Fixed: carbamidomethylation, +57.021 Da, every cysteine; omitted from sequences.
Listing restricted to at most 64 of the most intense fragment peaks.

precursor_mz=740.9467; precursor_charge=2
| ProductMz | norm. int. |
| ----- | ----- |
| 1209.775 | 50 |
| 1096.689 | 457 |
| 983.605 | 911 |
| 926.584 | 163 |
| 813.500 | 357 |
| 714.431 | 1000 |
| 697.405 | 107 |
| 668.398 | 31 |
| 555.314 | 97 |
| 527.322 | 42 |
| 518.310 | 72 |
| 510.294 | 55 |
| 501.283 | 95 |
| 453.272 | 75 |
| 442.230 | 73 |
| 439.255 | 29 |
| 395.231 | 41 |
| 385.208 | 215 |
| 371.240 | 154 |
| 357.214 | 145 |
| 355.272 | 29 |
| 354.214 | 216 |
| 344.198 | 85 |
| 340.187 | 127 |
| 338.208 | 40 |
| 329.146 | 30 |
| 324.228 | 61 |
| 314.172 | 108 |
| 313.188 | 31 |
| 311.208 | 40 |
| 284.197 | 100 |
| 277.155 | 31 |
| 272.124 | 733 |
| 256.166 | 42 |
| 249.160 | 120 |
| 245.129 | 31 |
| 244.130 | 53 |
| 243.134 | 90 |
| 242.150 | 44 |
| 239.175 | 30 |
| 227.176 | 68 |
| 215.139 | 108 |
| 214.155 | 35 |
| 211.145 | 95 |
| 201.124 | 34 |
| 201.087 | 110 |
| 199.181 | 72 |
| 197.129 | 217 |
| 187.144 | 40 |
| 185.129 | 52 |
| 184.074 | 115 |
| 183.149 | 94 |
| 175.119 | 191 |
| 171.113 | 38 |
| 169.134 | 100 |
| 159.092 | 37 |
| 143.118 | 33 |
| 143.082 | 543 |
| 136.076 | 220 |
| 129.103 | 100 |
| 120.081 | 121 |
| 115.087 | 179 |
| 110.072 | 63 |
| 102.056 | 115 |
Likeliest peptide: AAEILGLVPVFPVR 0.99
Modified residues: none | Precursor mass error: -1.7 ppm | Bond coverage: 10 of 13 | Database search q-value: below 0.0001 | Neutral mass: 1479.879 Da | Order not shown by the fragments: P9-V10, P12-V13
Assignments:
- 102.06: imm(E)
- 115.09: a2+
- 120.08: imm(F)
- 143.08: b2+
- 143.12: LG-CO internal
- 169.13: VP-CO internal
- 171.11: LG internal
- 175.12: y1+
- 197.13: VP internal
- 199.18: IL-CO internal
- 201.09: AE internal
- 215.14: EI-CO internal
- 227.18: IL internal
- 243.13: EI internal
- 244.13: a3+
- 245.13: FP internal
- 272.12: b3+
- 284.20: ILG internal
- 314.17: AEI internal
- 344.20: PVF internal
- 354.21: y3-NH3+
- 357.21: a4+
- 371.24: y3+
- 385.21: b4+
- 501.28: y4-NH3+
- 518.31: y4+
- 527.32: a6+
- 555.31: b6+
- 668.40: b7+
- 697.41: y6-NH3+
- 714.43: y6+
- 813.50: y7+
- 926.58: y8+
- 983.61: y9+
- 1096.69: y10+
- 1209.78: y11+

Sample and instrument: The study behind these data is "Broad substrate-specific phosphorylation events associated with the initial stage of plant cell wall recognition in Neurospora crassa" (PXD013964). Species sampled: Neurospora crassa. Sample conditions: strain: FGSC 2489; genotype: wild type; medium: Vogel's salts, pre-grown on 2% sucrose; treatment: D-galacturonic acid + L-rhamnose; dose: 1 mM each; time: 2 minute. Enzyme used for proteolysis: trypsin. Analysis was carried out on Q Exactive.